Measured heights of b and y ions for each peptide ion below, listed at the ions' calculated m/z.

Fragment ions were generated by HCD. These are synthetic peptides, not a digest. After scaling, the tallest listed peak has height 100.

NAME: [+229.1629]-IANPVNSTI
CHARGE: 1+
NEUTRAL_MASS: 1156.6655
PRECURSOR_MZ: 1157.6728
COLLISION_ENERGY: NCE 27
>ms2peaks
    Mz=343.254 i=22 label=b1
    Mz=414.291 i=28 label=b2
    Mz=434.225 i=2 label=y4
    Mz=528.334 i=100 label=b3
    Mz=625.387 i=10 label=b4
    Mz=630.346 i=31 label=y6
    Mz=724.456 i=54 label=b5
    Mz=744.389 i=6 label=y7
    Mz=815.426 i=7 label=y8
    Mz=838.498 i=39 label=b6
    Mz=925.530 i=31 label=b7
    Mz=1026.578 i=28 label=b8

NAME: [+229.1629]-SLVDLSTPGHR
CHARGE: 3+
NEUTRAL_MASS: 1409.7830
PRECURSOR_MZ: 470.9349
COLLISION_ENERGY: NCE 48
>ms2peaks
    Mz=175.119 i=45 label=y1
    Mz=233.630 i=12 label=y4^2+
    Mz=312.178 i=8 label=y2
    Mz=317.202 i=56 label=b1
    Mz=369.199 i=22 label=y3
    Mz=430.286 i=79 label=b2
    Mz=466.252 i=46 label=y4
    Mz=529.355 i=26 label=b3
    Mz=567.300 i=5 label=y5
    Mz=644.382 i=100 label=b4
    Mz=654.332 i=8 label=y6
    Mz=757.466 i=3 label=b5
    Mz=767.416 i=2 label=y7
    Mz=882.443 i=1 label=y8

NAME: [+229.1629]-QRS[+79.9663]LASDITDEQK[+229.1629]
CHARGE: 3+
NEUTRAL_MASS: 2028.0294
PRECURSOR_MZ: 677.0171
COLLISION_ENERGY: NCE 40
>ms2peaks
    Mz=257.669 i=32 label=b2^2+
    Mz=341.168 i=25 label=b3^2+
    Mz=358.229 i=17 label=b1
    Mz=374.706 i=4 label=y4^2+
    Mz=376.276 i=100 label=y1
    Mz=433.228 i=9 label=b5^2+
    Mz=504.334 i=47 label=y2
    Mz=514.330 i=11 label=b2
    Mz=534.258 i=36 label=b7^2+
    Mz=633.377 i=50 label=y3
    Mz=698.837 i=4 label=b10^2+
    Mz=748.404 i=33 label=y4
    Mz=849.452 i=27 label=y5
    Mz=865.449 i=3 label=b5
    Mz=962.536 i=13 label=y6
    Mz=1164.595 i=4 label=y8
    Mz=1235.632 i=2 label=y9

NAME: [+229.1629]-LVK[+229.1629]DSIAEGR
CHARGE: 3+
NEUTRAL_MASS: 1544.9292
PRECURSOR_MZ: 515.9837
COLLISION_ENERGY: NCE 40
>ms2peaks
    Mz=175.119 i=39 label=y1
    Mz=232.140 i=100 label=y2
    Mz=343.254 i=31 label=b1
    Mz=361.183 i=5 label=y3
    Mz=400.294 i=7 label=b3^2+
    Mz=432.220 i=12 label=y4
    Mz=442.323 i=14 label=b2
    Mz=457.807 i=67 label=b4^2+
    Mz=501.323 i=58 label=b5^2+
    Mz=545.304 i=6 label=y5
    Mz=552.814 i=10 label=y8^2+
    Mz=557.865 i=33 label=b6^2+
    Mz=593.384 i=31 label=b7^2+
    Mz=602.348 i=25 label=y9^2+
    Mz=632.336 i=65 label=y6
    Mz=657.905 i=21 label=b8^2+
    Mz=686.416 i=16 label=b9^2+
    Mz=747.363 i=12 label=y7
    Mz=914.608 i=1 label=b4
    Mz=1001.640 i=2 label=b5
    Mz=1104.621 i=2 label=y8
    Mz=1203.689 i=1 label=y9

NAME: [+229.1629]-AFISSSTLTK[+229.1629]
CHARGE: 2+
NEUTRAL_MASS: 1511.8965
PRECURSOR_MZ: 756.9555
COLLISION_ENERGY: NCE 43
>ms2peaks
    Mz=301.207 i=100 label=b1
    Mz=376.276 i=45 label=y1
    Mz=448.276 i=100 label=b2
    Mz=477.323 i=40 label=y2
    Mz=561.360 i=37 label=b3
    Mz=590.407 i=17 label=y3
    Mz=648.392 i=22 label=b4
    Mz=691.455 i=13 label=y4
    Mz=735.424 i=15 label=b5
    Mz=778.487 i=11 label=y5
    Mz=822.456 i=13 label=b6
    Mz=865.519 i=11 label=y6
    Mz=923.504 i=13 label=b7
    Mz=952.551 i=21 label=y7
    Mz=1036.588 i=4 label=b8
    Mz=1065.635 i=6 label=y8
    Mz=1137.635 i=3 label=b9
    Mz=1212.704 i=6 label=y9

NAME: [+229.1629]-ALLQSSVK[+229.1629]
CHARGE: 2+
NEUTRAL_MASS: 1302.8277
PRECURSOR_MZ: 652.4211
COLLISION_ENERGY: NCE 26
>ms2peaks
    Mz=301.207 i=82 label=b1
    Mz=376.276 i=87 label=y1
    Mz=414.291 i=100 label=b2
    Mz=475.344 i=16 label=y2
    Mz=527.375 i=94 label=b3
    Mz=562.376 i=31 label=y3
    Mz=649.408 i=82 label=y4
    Mz=655.434 i=68 label=b4
    Mz=742.466 i=17 label=b5
    Mz=777.467 i=93 label=y5
    Mz=829.498 i=26 label=b6
    Mz=890.551 i=94 label=y6
    Mz=928.567 i=39 label=b7
    Mz=1003.635 i=69 label=y7